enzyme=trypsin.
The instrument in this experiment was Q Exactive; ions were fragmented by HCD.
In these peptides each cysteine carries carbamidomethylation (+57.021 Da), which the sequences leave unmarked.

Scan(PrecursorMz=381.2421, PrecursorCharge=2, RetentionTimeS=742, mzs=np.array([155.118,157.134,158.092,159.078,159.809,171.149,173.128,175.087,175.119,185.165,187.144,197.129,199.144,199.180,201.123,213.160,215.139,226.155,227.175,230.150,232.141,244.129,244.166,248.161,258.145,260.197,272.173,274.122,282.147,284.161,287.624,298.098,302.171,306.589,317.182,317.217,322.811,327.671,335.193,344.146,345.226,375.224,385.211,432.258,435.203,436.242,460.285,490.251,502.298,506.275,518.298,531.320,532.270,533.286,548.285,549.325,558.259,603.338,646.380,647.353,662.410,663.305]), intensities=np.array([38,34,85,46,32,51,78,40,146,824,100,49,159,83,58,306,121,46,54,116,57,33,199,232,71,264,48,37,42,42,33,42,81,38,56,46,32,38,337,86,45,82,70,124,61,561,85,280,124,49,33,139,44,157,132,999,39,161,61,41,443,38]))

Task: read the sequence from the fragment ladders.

The precursor, m/z 381.2421 with charge state 2+, has neutral mass 760.470 Da.

The y ladder begins at 19.018 (water plus a proton) and is read from the C-terminus:
y2 248.161: +229.143 = a gap consistent with K + T
y3 335.193: +87.032 = S
y4 436.242: +101.049 = T
y5 549.325: +113.083 = L/I
y6 662.410: +113.085 = L/I
The gap from the last y ion to the whole peptide (MH+) is 99.07, which corresponds to V

Result: VLLTS{229.143}, incomplete where a mass is shown. L = Leu or Ile.

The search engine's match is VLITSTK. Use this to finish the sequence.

- TK: calculated 229.143, observed 229.143
The whole peptide comes to 760.469 Da, against 760.470 measured.

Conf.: 98%
Explained peaks:
y5+ 549.325
a2+ 185.165
y4+ 436.242
y6+ 662.410
y3+ 335.193
b2+ 213.160
y2+ 248.161
y5-H2O+ 531.320
internal IT 215.139
y2-H2O+ 230.150
internal IT-CO 187.144
internal LI-CO 199.180
internal ITS 302.171
y3-H2O+ 317.182
internal LI 227.175
internal IT-H2O 197.129
internal ITS-H2O 284.161